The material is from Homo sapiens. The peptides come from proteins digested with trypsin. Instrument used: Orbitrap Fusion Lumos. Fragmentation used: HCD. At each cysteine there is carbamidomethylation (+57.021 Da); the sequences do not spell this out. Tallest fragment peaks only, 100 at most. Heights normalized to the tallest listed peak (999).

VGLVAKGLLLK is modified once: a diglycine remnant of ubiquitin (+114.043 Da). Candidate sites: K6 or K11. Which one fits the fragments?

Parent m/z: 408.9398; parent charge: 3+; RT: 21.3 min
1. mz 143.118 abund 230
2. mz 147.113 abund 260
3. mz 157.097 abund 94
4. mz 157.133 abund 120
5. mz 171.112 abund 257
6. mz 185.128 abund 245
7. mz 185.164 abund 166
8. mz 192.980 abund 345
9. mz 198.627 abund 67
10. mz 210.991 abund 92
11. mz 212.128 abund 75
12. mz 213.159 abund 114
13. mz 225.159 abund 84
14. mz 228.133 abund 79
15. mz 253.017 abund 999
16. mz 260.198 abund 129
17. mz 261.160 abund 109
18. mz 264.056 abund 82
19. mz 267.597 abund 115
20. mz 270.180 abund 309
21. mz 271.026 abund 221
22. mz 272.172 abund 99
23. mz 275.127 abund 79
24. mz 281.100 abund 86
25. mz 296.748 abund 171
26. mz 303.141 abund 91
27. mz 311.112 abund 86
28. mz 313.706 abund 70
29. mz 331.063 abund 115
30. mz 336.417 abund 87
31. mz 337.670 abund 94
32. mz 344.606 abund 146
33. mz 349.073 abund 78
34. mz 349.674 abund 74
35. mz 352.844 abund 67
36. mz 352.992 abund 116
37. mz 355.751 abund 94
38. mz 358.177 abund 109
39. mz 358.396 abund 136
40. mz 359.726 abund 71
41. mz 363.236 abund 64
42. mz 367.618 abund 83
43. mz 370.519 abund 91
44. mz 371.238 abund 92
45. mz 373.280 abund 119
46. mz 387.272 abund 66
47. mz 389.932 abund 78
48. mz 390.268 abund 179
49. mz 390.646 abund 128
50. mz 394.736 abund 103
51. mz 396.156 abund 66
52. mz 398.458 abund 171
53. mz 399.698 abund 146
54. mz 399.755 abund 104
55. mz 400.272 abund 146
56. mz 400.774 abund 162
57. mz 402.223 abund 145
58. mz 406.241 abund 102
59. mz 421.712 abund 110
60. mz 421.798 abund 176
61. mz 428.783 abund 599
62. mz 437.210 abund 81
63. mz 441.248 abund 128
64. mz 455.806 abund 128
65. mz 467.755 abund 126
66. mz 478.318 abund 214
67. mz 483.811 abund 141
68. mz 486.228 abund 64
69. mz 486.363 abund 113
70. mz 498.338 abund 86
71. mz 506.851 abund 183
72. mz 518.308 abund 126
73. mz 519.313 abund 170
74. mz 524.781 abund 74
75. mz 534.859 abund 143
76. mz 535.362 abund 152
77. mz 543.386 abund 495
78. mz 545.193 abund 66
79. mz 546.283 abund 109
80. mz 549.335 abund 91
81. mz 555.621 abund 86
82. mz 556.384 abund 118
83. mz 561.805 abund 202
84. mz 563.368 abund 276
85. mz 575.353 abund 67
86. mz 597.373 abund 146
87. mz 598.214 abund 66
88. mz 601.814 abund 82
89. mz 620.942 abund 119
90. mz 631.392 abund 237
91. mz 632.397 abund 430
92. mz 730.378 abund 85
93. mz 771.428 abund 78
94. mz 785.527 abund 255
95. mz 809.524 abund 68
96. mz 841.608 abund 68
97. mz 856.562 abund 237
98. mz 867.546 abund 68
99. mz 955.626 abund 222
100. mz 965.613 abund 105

The modification resides on K6; written in full, VGLVAK[+114.0429]GLLLK. Checked against y1 at 147.113, y2 at 260.198 and y5 at 543.386: K6 fits, no fit for K11.

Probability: 99%
Peak identities:
y1 +K	147.113
y2 +L	260.198
y3 +L	373.280
y4 +L	486.363
y5 +G	543.386
y6 +K[+114.0429]	785.527
y7 +A	856.562
y7^2	428.783
y8 +V	955.626
y8^2	478.318
y9^2 +L	534.859
y10^2 +G	563.368
b2 +VG	157.097
b3 +L	270.180
b9	965.613
y9^2 13C	535.362